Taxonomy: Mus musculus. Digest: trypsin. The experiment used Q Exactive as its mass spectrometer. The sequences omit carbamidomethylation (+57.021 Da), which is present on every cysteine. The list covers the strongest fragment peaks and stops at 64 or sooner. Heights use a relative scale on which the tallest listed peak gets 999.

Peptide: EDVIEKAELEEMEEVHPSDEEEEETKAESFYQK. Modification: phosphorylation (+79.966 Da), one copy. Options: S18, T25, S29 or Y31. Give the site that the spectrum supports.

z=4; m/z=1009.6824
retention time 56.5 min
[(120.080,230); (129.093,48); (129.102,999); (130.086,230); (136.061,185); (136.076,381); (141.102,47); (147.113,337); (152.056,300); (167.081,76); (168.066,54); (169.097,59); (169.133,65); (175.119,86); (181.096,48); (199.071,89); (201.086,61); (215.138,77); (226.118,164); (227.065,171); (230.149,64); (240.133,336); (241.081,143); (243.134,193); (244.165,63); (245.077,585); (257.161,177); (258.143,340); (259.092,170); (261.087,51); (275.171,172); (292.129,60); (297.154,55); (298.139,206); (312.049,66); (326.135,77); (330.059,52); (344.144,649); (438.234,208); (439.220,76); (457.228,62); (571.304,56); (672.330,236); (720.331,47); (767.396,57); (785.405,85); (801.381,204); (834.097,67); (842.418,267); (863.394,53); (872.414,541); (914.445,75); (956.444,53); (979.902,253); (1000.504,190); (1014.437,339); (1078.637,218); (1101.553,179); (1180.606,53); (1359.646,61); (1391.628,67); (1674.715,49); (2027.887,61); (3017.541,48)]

site: S18 | peptide: EDVIEKAELEEMEEVHPS(ph)DEEEEETKAESFYQK. Take y9 at 1101.553 and y11 at 1359.646: this evidence fits S18 and not T25. Compatible with y5 at 672.330, y6 at 801.381 and y7 at 872.414: S18. Not compatible: S29. With the modification on S18 there is a fit to y3 at 438.234, y5 at 672.330 and y7 at 872.414; with it on Y31 there is not.

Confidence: very strong
Peak labels: 147.113 y1, 275.171 y2, 438.234 y3, 672.330 y5, 801.381 y6, 872.414 y7, 1000.504 y8, 1101.553 y9, 1359.646 y11, 245.077 b2, 344.144 b3, 457.228 b4, 785.405 b7, 914.445 b8, 129.102 y1-H2O, 130.086 y1-NH3, 257.161 y2-H2O, 258.143 y2-NH3, 1014.437 y17-H3PO4 2+, 227.065 b2-H2O, 326.135 b3-H2O, 439.220 b4-H2O, 767.396 b7-H2O, 201.086 int AE, 215.138 int IE-CO, 230.149 int TK, 241.081 int EE-H2O, 243.134 int IE, 259.092 int EE, 261.087 int EM, 292.129 int YQ, 120.080 immonium F, 136.076 immonium Y